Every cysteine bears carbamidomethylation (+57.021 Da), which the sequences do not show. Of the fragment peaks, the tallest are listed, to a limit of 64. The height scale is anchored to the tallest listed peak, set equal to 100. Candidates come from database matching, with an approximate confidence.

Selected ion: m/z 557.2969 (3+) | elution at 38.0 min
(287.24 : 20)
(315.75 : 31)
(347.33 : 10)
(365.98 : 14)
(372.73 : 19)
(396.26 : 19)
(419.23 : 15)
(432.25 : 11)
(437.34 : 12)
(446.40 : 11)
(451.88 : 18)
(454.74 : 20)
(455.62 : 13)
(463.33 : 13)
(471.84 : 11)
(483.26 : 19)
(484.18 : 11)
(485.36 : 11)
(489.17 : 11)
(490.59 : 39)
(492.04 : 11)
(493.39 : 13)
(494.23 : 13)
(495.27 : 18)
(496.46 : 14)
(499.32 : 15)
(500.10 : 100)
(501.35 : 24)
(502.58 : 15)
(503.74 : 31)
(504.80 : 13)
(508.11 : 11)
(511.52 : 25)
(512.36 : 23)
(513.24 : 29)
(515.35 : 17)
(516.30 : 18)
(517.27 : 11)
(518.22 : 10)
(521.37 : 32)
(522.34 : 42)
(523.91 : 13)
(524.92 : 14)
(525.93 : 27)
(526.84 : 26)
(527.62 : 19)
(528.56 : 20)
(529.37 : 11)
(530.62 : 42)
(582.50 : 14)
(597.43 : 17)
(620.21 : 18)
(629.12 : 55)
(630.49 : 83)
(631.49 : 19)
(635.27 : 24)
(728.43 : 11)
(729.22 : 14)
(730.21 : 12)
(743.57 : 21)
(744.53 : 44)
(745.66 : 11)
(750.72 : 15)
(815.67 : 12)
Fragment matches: 347.33 y3 +TVK | 630.49 y6 +PGE | 315.75 y6^2+ | 744.53 y7 +N | 815.67 y8 +A | 451.88 y9^2+ +S | 629.12 y13^2+ | 743.57 y15^2+ +TQ | 511.52 b5 | 582.50 b6 +A | 631.49 y6 isotope | 745.66 y7 isotope
Call: ALTQPASVSANPGETVK (0.99)
PTMs: none
Formula: C71H120N20O26
Precursor error: +0.4 ppm
Intensity explained: 25%
Cleavages seen: 9 of 16
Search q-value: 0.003
Neutral mass: 1668.869 Da
Residues the ladder does not order: A1-L2, T3-Q4, S7-V8, P12-E14, T15-K17

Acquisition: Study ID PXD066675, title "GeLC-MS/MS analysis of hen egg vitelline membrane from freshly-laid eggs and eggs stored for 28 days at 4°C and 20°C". Organism of origin: Gallus gallus. The sample: strain: Lohmann Tradition laying hens; material: egg vitelline membrane; time: 28 days storage; treatment: storage at 20 °C. Protease used: trypsin. Acquisition was done on LTQ Orbitrap Velos. Fragment masses are of low resolution, good to about 0.5 m/z.